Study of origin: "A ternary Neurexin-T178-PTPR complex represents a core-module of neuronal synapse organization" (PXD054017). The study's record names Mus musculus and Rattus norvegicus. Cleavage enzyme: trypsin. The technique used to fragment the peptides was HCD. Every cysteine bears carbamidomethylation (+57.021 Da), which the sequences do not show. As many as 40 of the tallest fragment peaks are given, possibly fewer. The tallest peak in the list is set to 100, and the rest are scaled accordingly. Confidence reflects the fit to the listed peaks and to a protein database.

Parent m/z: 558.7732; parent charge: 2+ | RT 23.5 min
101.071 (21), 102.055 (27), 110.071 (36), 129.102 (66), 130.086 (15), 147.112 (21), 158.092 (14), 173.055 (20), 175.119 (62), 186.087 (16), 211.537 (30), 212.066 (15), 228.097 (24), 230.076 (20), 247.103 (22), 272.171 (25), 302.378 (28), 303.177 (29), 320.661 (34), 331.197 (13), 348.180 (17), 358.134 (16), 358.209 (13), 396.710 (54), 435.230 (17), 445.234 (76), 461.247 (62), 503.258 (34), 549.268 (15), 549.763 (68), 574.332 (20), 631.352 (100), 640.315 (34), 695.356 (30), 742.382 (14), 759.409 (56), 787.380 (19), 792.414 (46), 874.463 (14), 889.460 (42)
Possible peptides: {"DGGQQGLGTGAR": "99%"}
Molecular formula: C43H73N17O18
Mass error: -0.1 ppm
Intensity explained: 41%
Backbone bonds with an ion: 8 of 11
Species: Mus musculus
Residues the ladder does not order: D1-G2, G8-T9, G10-A11
Matched peaks: 631.352 (y7); 549.763 (precursor-H2O++); 461.247 (y5); 175.119 (y1); 759.409 (y8); 303.177 (y3); 101.071 (immonium Q); 574.332 (y6); 230.076 (b3); 173.055 (b2); 435.230 (y9-H2O++); 358.134 (b4); 212.066 (b3-H2O); 742.382 (y8-NH3); 158.092 (y1-NH3)